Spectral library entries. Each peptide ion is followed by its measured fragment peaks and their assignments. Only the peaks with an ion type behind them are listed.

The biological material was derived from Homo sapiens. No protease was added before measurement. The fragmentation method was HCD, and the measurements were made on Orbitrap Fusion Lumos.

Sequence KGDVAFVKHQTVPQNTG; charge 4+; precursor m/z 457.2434
m=110.071 h=57 <Imm-H>
m=120.081 h=94 <Imm-F>
m=177.087 h=37 <y2>
m=226.118 h=68 <internal PQ>
m=273.119 h=27 <y3-18>
m=301.150 h=18 <b3>
m=340.161 h=33 <internal PQN>
m=400.220 h=37 <b4>
m=437.578 h=21 <b12(3+)>
m=471.256 h=39 <b5>
m=493.285 h=19 <internal VKHQ>
m=498.230 h=40 <y5-18>
m=597.324 h=30 <b11-18(2+)>
m=606.331 h=40 <b11(2+)>
m=618.322 h=30 <b6>
m=646.862 h=24 <b12-18(2+)>
m=647.358 h=35 <b12-17(2+)>
m=655.865 h=100 <b12(2+)>
m=704.384 h=18 <b13(2+)>
m=768.419 h=30 <b14(2+)>
ID confidence: 0.99

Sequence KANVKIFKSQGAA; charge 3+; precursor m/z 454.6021
m=120.081 h=66 <Imm-F>
m=161.092 h=45 <y2>
m=297.155 h=41 <b3-17>
m=385.255 h=31 <a4>
m=396.223 h=58 <b4-17>
m=413.252 h=50 <b4>
m=448.926 h=38 <prec-17(3+)>
m=449.262 h=40 <prec-17(3+) iso1>
m=524.320 h=28 <b5-17>
m=541.347 h=54 <b5>
m=561.296 h=46 <y6>
m=592.846 h=19 <b11-17(2+)>
m=601.355 h=24 <b11(2+)>
m=617.351 h=44 <y12(2+)>
m=636.875 h=27 <b12(2+)>
m=708.368 h=100 <y7>
m=821.452 h=53 <y8>
ID confidence: 0.99

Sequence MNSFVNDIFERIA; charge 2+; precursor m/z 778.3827
m=120.081 h=38 <Imm-F>
m=202.082 h=8 <internal NS>
m=207.113 h=8 <internal SF-28>
m=214.119 h=6 <internal VN>
m=229.064 h=8 <b2-17>
m=235.107 h=6 <internal SF>
m=246.090 h=36 <b2>
m=315.112 h=24 <b3-18>
m=333.122 h=23 <b3>
m=349.151 h=11 <internal NSF>
m=359.240 h=19 <y3>
m=462.180 h=11 <b4-18>
m=488.283 h=11 <y4>
m=635.352 h=40 <y5>
m=748.437 h=29 <y6>
m=863.462 h=26 <y7>
m=960.486 h=8 <y8-17>
m=977.505 h=100 <y8>
m=1076.574 h=65 <y9>
m=1223.647 h=27 <y10>
m=1310.673 h=33 <y11>
m=1424.729 h=6 <y12>
ID confidence: 0.99